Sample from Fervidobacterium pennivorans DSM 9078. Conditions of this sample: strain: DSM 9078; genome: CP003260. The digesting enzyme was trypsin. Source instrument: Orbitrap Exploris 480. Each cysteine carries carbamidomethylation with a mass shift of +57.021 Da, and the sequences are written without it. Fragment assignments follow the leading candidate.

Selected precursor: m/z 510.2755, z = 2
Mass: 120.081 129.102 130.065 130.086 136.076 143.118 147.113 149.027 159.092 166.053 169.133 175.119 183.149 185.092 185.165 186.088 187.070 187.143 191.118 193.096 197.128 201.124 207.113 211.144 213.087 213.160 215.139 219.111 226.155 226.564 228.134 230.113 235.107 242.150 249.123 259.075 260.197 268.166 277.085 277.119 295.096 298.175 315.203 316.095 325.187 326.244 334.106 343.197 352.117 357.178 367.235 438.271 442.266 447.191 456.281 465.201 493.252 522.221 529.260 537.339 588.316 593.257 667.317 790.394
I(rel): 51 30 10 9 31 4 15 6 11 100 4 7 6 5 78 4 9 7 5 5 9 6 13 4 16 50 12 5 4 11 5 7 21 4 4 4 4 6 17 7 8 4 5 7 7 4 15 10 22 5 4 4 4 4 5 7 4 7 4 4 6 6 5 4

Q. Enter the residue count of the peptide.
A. 10 residues.

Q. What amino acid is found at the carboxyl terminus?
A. Methionine, symbol M.

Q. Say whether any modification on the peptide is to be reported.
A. Yes, specifically oxidation on M10.

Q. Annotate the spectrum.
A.
y1 +M[Oxidation]	166.05
y2 +E	295.10
y3 +G	352.12
y4 +L	465.20
y5 +G	522.22
y6 +A	593.26
b2 +LV	213.16
b3 +L	326.24
y2-H2O	277.09
y3-H2O	334.11
y4-H2O	447.19
y6-CH4SO	529.26
b6-H2O	537.34
a2	185.17
internal GE	187.07
internal LT-CO	187.14
internal LT-H2O	197.13
internal LT	215.14
internal GLG	228.13
internal TAG	230.11
internal AGL	242.15
internal LTAG	343.20
internal GLGE	357.18

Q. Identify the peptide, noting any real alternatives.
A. {"LVLTAGLGEM[Oxidation]": 0.99}

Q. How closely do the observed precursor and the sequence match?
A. The calculated m/z is 510.2757, so the error is -0.4 ppm.

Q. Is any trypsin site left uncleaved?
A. No missed sites.

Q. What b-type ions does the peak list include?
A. b2 and b3.